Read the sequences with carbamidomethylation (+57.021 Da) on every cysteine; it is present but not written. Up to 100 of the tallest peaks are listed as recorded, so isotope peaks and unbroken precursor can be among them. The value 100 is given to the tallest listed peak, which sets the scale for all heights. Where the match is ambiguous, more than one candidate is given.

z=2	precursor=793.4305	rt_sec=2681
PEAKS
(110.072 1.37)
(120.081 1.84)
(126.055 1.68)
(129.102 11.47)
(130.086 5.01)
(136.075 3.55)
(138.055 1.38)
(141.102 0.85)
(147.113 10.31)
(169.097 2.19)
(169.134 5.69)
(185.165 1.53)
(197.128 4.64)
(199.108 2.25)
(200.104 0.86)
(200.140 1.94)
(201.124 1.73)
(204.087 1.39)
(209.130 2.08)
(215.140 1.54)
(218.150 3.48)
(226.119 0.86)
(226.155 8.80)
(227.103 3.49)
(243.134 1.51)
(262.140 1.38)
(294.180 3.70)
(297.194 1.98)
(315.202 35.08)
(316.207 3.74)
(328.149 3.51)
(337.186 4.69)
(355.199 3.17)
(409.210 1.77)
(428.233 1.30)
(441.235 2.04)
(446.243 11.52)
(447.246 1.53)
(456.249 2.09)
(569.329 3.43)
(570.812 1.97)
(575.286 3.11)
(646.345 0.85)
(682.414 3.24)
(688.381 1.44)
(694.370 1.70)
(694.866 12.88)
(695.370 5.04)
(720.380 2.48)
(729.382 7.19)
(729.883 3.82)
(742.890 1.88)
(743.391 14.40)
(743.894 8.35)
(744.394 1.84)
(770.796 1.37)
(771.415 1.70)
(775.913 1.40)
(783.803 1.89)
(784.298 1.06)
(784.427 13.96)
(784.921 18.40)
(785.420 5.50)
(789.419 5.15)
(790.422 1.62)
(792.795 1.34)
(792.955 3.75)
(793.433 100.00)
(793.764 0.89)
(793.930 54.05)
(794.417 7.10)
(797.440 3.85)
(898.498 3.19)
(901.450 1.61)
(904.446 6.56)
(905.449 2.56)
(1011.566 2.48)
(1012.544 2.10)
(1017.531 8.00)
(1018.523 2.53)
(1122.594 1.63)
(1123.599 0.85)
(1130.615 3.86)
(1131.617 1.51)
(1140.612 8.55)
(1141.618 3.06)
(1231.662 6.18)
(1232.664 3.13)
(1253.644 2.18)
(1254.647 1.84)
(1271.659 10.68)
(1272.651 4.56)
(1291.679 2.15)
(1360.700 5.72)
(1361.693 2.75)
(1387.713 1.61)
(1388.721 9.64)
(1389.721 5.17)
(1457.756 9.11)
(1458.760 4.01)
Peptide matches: {"KPETLLDTIEMPAK": "99%"}
Mods: none
Matched intensity: 78%
Cleavages seen: 13 of 13
Source protein: Regucalcin (PSYICH_LOCUS7004, A0A9P0CTA7)
Location: 238-251
Protein's organism: Psylliodes chrysocephalus
Residues the ladder does not order: none
Ion assignments: 793.433 -> precursor++; 793.930 -> precursor++ isotope; 315.202 -> y3; 784.921 -> precursor-NH3++; 784.427 -> precursor-H2O++; 446.243 -> y4; 129.102 -> y1-H2O; 1271.659 -> b11; 147.113 -> y1; 1457.756 -> y13; 226.155 -> b2; 1140.612 -> b10; 1017.531 -> y9; 729.382 -> y13++; 904.446 -> y8; 1231.662 -> y11; 1360.700 -> y12; 785.420 -> precursor-NH3++ isotope; 789.419 -> y7; 130.086 -> y1-NH3; 337.186 -> b3-H2O; 197.128 -> internal TL-H2O; 1458.760 -> y13 isotope; 1130.615 -> y10; 797.440 -> b7; 729.883 -> y13++ isotope; 316.207 -> y3 isotope; 328.149 -> internal PET; 227.103 -> internal PE; 218.150 -> y2; 569.329 -> b5; 682.414 -> b6; 898.498 -> b8; 355.199 -> b3; 1232.664 -> y11 isotope; 575.286 -> y5; 1141.618 -> b10 isotope; 1361.693 -> y12 isotope; 905.449 -> y8 isotope; 1011.566 -> b9; 720.380 -> b13++; 199.108 -> internal PE-CO; 169.097 -> internal PA; 1253.644 -> b11-H2O; 456.249 -> b4; 209.130 -> b2-NH3; 441.235 -> b8-NH3++; 297.194 -> y3-H2O; 570.812 -> b10++; 200.140 -> y2-H2O; 1254.647 -> b11-H2O isotope; 201.124 -> y2-NH3; 771.415 -> y7-H2O; 1122.594 -> b10-H2O; 790.422 -> y7 isotope; 215.140 -> internal TL; 447.246 -> y4 isotope; 243.134 -> internal IE; 1131.617 -> y10 isotope; 428.233 -> y4-H2O; 141.102 -> internal PA-CO; 1123.599 -> b10-H2O isotope

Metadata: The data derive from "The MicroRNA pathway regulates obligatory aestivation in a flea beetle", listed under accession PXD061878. The origin of the sample is Psylliodes chrysocephalus. The peptides result from digestion with trypsin. Fragment spectra were generated by HCD and measured on Q Exactive.